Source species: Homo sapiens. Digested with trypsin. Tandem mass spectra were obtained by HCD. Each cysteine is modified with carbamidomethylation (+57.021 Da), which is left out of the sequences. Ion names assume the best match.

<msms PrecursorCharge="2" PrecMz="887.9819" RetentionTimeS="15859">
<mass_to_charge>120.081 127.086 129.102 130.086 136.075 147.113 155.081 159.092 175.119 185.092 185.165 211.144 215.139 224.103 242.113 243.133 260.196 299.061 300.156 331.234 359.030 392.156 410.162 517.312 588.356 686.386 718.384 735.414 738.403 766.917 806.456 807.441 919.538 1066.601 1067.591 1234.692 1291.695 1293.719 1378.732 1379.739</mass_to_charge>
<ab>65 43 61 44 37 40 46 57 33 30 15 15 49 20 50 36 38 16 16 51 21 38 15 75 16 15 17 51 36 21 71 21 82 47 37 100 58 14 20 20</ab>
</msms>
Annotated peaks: 147.113 (y1) | 260.196 (y2) | 331.234 (y3) | 517.312 (y4) | 588.356 (y5) | 735.414 (y6) | 806.456 (y7) | 919.538 (y8) | 1066.601 (y9) | 1234.692 (y11) | 1378.732 (y13) | 738.403 (y14++) | 766.917 (y15++) | 243.133 (b2) | 300.156 (b3) | 129.102 (y1-H2O) | 130.086 (y1-NH3) | 718.384 (y6-NH3) | 215.139 (a2) | 127.086 (int. GP-CO) | 155.081 (int. GP) | 185.092 (int. PS) | 224.103 (int. GPS-H2O) | 242.113 (int. GPS) | 120.081 (Imm-F) | 159.092 (Imm-W) | 1379.739 (y13 M+1)
Suggested sequence: LEGPSGPAFLAFAWALK (0.99)
Mods: none
Chemical formula: C87H127N19O21
Monoisotopic mass: 1773.9454 Da
Mass error: +2.2 ppm
Intensity explained: 78%
Protein: T-complex protein 1 subunit theta-like 2 (CCT8L2, Q96SF2)
Location: 430-446
Taxon: Homo sapiens
Order taken from the database: L1-E2, S5-G6, P7-A8